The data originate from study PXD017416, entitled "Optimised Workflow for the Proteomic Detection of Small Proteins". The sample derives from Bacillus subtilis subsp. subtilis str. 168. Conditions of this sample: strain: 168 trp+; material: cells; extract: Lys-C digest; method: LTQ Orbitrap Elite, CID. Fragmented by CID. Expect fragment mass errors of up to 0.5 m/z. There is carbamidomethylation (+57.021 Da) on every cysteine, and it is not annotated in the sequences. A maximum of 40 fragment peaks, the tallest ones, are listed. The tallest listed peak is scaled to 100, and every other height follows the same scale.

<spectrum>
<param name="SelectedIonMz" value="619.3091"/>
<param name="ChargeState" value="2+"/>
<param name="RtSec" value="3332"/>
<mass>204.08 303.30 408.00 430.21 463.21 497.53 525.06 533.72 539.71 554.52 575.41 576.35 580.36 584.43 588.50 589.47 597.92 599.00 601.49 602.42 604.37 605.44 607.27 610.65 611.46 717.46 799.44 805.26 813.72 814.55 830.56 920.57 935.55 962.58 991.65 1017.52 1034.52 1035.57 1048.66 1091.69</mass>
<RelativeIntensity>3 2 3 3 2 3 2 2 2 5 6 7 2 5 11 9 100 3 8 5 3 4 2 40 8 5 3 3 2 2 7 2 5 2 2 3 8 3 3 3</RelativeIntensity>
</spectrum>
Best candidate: (carb)-SNYLEREVGK, high, 85%
Elemental formula: C52H84N16O19; Calculated mass: 1236.6099 Da; Precursor mass error: -5.0 ppm; Share of listed intensity explained: 33%; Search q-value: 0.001; Protein's organism: Bacillus subtilis; Stretches of unproven order: R6-E7
Ion assignments: 204.08 -> y2, 303.30 -> y3, 497.53 -> y8^2, 554.52 -> y9^2, 588.50 -> y5, 610.65 -> prec-H2O^2, 717.46 -> y6, 830.56 -> y7, 935.55 -> b7, 1017.52 -> b8-NH3, 1034.52 -> b8, 1035.57 -> b8 13C, 1091.69 -> b9